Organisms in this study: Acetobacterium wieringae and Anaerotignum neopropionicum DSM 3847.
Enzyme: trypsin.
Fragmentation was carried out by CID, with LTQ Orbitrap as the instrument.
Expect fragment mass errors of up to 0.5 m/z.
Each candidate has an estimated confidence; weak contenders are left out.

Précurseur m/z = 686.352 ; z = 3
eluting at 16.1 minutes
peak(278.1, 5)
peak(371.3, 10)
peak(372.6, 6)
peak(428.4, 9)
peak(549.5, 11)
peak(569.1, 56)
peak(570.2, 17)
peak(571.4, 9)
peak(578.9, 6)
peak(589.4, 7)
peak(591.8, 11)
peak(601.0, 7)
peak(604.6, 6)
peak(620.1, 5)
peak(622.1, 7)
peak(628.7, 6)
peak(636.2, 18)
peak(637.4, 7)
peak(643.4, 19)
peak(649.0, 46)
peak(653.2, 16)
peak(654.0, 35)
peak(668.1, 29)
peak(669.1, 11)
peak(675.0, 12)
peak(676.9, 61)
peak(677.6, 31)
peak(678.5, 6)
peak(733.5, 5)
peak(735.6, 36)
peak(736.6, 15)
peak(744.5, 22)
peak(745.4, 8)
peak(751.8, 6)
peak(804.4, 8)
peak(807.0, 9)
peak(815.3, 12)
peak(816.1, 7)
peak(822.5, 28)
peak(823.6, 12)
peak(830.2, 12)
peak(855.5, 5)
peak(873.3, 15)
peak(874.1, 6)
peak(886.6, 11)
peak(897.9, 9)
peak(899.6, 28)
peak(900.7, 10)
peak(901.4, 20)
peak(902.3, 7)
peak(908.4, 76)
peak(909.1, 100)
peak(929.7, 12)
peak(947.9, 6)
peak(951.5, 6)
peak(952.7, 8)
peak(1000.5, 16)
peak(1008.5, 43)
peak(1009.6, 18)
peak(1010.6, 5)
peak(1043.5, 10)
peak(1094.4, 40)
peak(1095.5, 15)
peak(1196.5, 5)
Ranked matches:
1. IKADQESEINGQGPDISKK (confidence 0.99)
Elemental formula: C86H145N25O33 | Calculated mass: 2056.0437 Da | Cleavages seen: 8 of 18 | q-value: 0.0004 | Protein match: Tagatose-6-phosphate kinase (lacC, A0A1F2PF96) | Position in protein: 94-112 | Neutral mass: 2056.034 Da
Labelled peaks:
428.4 b4
578.9 y11^2
643.4 y12^2
676.9 b13-H2O^2
744.5 y7
745.4 y7 iso1
815.3 y15^2
855.5 y8-NH3
873.3 y16^2
899.6 y17-H2O^2
901.4 b8
902.3 b8 iso1
908.4 y17^2
929.7 y9
1043.5 y10